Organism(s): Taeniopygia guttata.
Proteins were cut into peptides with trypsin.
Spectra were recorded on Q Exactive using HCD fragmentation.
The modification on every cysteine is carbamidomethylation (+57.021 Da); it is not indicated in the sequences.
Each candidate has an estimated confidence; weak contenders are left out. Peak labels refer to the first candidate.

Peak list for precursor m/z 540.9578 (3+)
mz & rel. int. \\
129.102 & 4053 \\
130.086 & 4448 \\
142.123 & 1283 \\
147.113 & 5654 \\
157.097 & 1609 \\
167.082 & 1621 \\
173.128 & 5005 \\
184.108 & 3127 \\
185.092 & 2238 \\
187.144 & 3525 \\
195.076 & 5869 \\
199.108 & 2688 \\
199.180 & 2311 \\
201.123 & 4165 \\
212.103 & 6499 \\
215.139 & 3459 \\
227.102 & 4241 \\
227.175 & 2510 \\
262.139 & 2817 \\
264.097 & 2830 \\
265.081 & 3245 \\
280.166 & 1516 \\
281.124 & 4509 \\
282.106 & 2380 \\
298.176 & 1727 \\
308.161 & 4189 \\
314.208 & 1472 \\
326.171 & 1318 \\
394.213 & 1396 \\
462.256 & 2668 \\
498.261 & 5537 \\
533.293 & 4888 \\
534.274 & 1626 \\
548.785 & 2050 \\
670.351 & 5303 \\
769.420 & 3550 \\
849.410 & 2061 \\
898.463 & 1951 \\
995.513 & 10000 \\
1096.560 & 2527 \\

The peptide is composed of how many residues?
Residues: 15.

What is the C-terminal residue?
K (lysine).

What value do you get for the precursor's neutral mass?
The value is 1619.852 Da, the product of (m/z − 1.00728) and 3.

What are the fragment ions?
995.513 y9; 212.103 b2; 195.076 b2-NH3; 147.113 y1; 498.261 y9++; 670.351 y6; 173.128 internal SL-CO; 533.293 y5; 281.124 b3-H2O; 130.086 y1-NH3; 227.102 internal PE; 308.161 internal PEV-H2O; 201.123 internal SL; 129.102 y1-H2O; 769.420 y7; 187.144 internal LT-CO; 215.139 internal LT; 184.108 a2; 262.139 y2; 199.108 internal TP; 462.256 y4; 1096.560 y10; 227.175 internal LL; 282.106 b3-NH3; 199.180 internal LL-CO; 185.092 internal PS; 548.785 y10++; 898.463 y8; 298.176 internal PSL; 167.082 internal PS-H2O; 157.097 internal PS-CO; 280.166 internal PSL-H2O; 314.208 internal SLL; 394.213 b4-H2O; 326.171 internal PEV

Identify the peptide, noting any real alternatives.
NPSLLTPEVHASLDK (0.99)

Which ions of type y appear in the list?
y1, y2, y4, y5, y6, y7, y8, y9 and y10.